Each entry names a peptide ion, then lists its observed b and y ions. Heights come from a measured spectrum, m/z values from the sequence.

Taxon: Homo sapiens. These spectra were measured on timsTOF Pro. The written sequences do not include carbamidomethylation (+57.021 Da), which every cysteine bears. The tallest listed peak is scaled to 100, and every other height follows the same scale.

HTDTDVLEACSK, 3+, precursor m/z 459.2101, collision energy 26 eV
354.173	40	y6++
394.175	36	y3
455.188	36	b4
461.221	25	y8++
465.213	74	y4
570.215	100	b5
594.255	97	y5
669.284	33	b6
707.339	33	y6
782.368	36	b7

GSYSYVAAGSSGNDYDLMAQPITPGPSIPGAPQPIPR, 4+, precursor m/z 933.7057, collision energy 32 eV
354.214	49	y6++
466.769	100	y9++
482.309	38	y4
558.219	51	b5
615.354	39	y12++
643.864	30	y13++
657.288	28	b6
692.391	41	y14++
707.420	54	y6
728.325	42	b7
799.362	18	b8
835.478	25	y8
847.983	29	y17++
856.384	5	b9
932.531	39	y9
943.416	53	b10
1201.512	28	b13

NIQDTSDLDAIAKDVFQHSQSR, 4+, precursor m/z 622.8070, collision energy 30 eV
307.654	91	y5++
356.193	59	b3
390.210	54	y3
477.242	76	y4
572.267	65	b5
614.300	58	y5
616.313	81	y10++
651.831	89	y11++
659.299	18	b6
708.373	94	y12++
742.359	89	y6
743.892	100	y13++
801.405	80	y14++
889.427	51	y7
915.461	53	y16++
958.977	98	y17++
988.496	43	y8
1009.500	81	y18++
1067.014	45	y19++
1103.523	59	y9
1231.618	34	y10

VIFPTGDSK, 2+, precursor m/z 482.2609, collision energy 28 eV
213.160	13	b2
234.145	9	y2
349.172	8	y3
360.228	9	b3
406.193	5	y4
507.241	6	y5
604.294	100	y6
751.362	57	y7
864.446	5	y8

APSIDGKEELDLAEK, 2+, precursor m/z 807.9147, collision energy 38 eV
347.193	46	y3
369.213	62	b4
460.277	57	y4
484.240	100	b5
575.304	28	y5
669.357	79	b7
688.388	55	y6
798.399	63	b8
817.430	84	y7
927.442	54	b9
1040.526	41	b10
1074.568	59	y9
1131.589	86	y10
1155.553	53	b11
1446.732	22	y13
1468.717	46	b14

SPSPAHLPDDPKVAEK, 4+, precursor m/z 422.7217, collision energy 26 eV
276.155	50	y2
336.208	63	y6++
347.193	59	y3
369.177	30	b4
440.214	81	b5
446.261	100	y4
509.235	61	b10++
574.356	72	y5
577.273	36	b6
624.833	48	y11++
671.409	73	y6
690.357	65	b7
786.436	43	y7
901.463	76	y8
902.437	31	b9

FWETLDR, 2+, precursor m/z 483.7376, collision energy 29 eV
290.146	4	y2
334.155	47	b2
403.230	87	y3
463.198	18	b3
504.278	47	y4
633.320	100	y5
819.400	83	y6

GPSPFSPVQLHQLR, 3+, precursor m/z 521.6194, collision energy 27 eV
288.203	35	y2
339.166	47	b4
397.735	50	y6++
416.262	55	y3
447.269	36	y7++
495.796	45	y8++
539.312	100	y9++
553.320	21	y4
612.846	50	y10++
661.372	56	y11++
666.405	61	y5
704.888	46	y12++
794.463	38	y6
893.532	10	y7
990.584	45	y8
1077.616	24	y9

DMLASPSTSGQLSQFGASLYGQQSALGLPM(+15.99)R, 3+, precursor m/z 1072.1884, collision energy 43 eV
360.159	55	b3
419.207	49	y3
431.196	61	b4
518.228	78	b5
532.291	100	y4
589.313	60	y5
702.397	27	y6
860.466	36	y8
988.524	55	y9
1188.557	65	b12
1349.169	65	y26++
1536.784	42	y14

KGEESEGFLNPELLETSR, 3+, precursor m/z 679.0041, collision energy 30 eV
315.166	56	b3
363.199	46	y3
432.690	43	b8++
444.209	41	b4
472.756	85	y8++
489.232	51	b9++
492.241	56	y4
529.777	69	y9++
531.241	35	b5
546.254	50	b10++
594.780	44	b11++
605.325	100	y5
659.302	73	b12++
660.284	28	b6
715.844	43	b13++
717.305	32	b7
718.409	69	y6
772.386	21	b14++
836.907	48	b15++
847.452	49	y7
864.373	93	b8
944.505	35	y8
977.457	54	b9
1058.548	68	y9
1091.500	59	b10